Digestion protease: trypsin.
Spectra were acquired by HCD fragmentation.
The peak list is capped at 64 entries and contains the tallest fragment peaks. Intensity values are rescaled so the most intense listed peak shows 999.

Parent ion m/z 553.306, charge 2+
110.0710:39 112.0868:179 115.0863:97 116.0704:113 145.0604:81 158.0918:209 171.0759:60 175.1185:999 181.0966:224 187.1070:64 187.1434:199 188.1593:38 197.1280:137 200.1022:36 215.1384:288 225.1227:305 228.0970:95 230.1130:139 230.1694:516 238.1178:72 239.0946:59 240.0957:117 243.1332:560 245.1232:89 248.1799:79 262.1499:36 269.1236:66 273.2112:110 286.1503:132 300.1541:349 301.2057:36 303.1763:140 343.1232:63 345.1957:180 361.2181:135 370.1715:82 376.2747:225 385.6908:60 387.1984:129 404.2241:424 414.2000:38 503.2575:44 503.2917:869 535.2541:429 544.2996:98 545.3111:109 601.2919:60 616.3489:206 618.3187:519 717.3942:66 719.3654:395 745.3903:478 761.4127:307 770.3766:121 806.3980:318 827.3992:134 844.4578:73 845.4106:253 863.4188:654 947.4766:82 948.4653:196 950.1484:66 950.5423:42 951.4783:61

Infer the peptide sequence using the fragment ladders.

The precursor, m/z 553.306 with charge state 2+, has neutral mass 1104.597 Da.

y fragments, read from the C-terminus, starting with one water and one proton (19.018):
y1 175.1185: +156.1007 = R
y2 262.1499: +87.0314 = S
y3 361.2181: +99.0682 = V
y(n) 761.4127: +400.1946 = residues left unassigned
Interval from the last y ion to the full peptide (MH+): 344.19 = D with the terminal +229.16

b ions read from the N-terminal end; the starting point is a proton (1.007):
b1 345.1957: +344.1884 = D with the terminal +229.16
b3 545.3111: +200.1154 = tentatively L/I + S, or T + V, order unknown
b4 616.3489: +71.0378 = A
b5 745.3903: +129.0414 = E
b6 844.4578: +99.0675 = V
MH+ minus water minus the last b ion: 243.14 = tentatively R + S, order unknown

Combined: (+229.16)-D<200.1154>AEVSR. These steps give only the mass of each gap.

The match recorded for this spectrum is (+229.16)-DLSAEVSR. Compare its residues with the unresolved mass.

- LS: calculated 200.116, observed 200.1154
The whole peptide comes to 1104.598 Da, against 1104.597 measured.

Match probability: 99%
Interpreted peaks:
175.12: y1
230.17: whole tag
745.39: b5
300.15: AEV internal
761.41: y7
158.09: y1-NH3
616.35: b4
345.20: b1
112.09: immonium R-NH3
361.22: y3
545.31: b3
544.30: precursor-H2O^2
245.12: y2-NH3
844.46: b6
717.39: a5
262.15: y2